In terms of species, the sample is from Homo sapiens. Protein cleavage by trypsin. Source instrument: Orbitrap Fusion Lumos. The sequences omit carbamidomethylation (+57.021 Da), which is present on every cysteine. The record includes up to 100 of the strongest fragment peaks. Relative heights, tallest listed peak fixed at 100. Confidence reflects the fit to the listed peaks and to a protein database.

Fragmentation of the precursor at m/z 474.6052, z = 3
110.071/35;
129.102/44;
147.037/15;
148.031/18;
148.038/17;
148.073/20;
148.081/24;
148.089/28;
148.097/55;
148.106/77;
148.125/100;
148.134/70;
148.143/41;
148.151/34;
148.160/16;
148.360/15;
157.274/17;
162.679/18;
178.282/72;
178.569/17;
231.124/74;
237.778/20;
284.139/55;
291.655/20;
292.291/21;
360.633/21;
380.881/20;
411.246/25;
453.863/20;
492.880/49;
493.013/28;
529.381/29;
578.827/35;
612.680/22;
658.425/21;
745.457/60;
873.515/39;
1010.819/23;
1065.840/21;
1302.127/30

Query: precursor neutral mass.
The calculation (m/z − 1.00728) × 3 returns 1420.794 Da.

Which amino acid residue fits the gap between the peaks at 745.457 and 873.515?
Subtraction gives 128.058, which matches the residue mass of glutamine (Q) (128.059).

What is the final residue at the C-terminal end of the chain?
Lysine (K).

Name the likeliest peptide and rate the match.
KHPWQSELLRK
Certainty: near certain, 99%

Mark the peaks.
110.07 → Imm-H
129.10 → y1-H2O
529.38 → y4
578.83 → y9++
658.43 → y5
745.46 → y6
873.52 → y7

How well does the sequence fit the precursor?
Using the theoretical m/z of 474.6052, one obtains an error of -0.1 ppm.

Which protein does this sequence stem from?
BTB/POZ domain-containing protein KCTD16 (KCTD16, Q68DU8), residues 415 to 425.